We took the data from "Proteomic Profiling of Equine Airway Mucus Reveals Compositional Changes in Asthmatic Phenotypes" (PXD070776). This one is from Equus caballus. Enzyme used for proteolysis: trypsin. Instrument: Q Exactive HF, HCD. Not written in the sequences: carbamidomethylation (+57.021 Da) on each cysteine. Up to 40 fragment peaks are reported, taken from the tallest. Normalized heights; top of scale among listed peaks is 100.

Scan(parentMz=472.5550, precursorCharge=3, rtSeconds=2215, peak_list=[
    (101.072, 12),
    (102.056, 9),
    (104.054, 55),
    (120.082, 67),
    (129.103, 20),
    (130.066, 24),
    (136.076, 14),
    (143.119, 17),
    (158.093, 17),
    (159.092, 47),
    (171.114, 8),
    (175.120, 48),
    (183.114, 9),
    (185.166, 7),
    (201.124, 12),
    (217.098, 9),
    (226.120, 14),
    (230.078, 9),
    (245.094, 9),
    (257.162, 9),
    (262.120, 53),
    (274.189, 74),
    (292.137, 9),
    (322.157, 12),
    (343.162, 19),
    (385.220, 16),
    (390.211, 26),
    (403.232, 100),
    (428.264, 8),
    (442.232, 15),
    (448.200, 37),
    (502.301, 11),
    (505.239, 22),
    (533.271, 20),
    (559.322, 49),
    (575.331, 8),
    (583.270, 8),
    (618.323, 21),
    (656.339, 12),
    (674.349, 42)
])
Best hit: FNWYMDGVEVR
Certainty: near certain, 99%
Mass error: +6.5 ppm
Matched intensity: 68%
Bond coverage: 8 of 10
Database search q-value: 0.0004
Neutral mass: 1414.643 Da
Order taken from the database: F1-N2, Y4-M5
Peak annotations:
imm(E) 102.056
imm(M) 104.054
imm(F) 120.082
imm(Y) 136.076
y1-NH3+ 158.093
imm(W) 159.092
y1+ 175.120
b2-NH3+ 245.094
y2-NH3+ 257.162
b2+ 262.120
y2+ 274.189
y3-H2O+ 385.220
y3+ 403.232
b3+ 448.200
y4+ 502.301
y5+ 559.322
y6-H2O+ 656.339
y6+ 674.349